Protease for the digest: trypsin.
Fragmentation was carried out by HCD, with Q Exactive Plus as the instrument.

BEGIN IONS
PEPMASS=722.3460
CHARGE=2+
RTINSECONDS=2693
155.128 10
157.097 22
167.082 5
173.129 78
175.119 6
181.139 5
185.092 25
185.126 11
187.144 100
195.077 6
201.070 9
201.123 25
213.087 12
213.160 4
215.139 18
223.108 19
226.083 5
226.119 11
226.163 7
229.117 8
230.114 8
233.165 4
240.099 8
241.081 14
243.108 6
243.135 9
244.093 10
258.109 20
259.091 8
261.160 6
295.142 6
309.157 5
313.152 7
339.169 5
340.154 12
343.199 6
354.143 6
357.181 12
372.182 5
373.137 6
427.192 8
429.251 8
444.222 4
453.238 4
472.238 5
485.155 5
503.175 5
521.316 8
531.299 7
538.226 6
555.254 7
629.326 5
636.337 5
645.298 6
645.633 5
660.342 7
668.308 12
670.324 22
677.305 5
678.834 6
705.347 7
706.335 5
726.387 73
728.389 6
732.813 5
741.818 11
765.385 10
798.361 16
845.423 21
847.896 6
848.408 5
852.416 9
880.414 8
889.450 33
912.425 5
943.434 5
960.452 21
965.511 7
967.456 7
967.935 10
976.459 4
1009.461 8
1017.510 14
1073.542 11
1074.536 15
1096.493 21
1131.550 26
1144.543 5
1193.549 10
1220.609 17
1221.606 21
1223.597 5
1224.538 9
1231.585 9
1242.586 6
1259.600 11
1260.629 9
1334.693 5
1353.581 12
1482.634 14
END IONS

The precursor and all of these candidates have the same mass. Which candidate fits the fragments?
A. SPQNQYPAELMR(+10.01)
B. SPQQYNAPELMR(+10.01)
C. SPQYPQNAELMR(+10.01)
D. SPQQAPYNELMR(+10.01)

Choice A, SPQNQYPAELMR(+10.01).

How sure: probable, 90%
Peak identities: a_2 = 157.10 | b_2-H2O = 167.08 | b_2 = 185.09 | y_1 = 185.13 | b_3-H2O = 295.14 | b_3 = 313.15 | b_4 = 427.19 | y_3 = 429.25 | b_5-NH3 = 538.23 | b_5 = 555.25 | y_5 = 629.33 | y_11-NH3++ = 670.32 | y_11++ = 678.83 | y_6 = 726.39 | y_7 = 889.45 | y_8 = 1017.51 | y_9 = 1131.55 | y_10-NH3 = 1242.59 | y_10 = 1259.60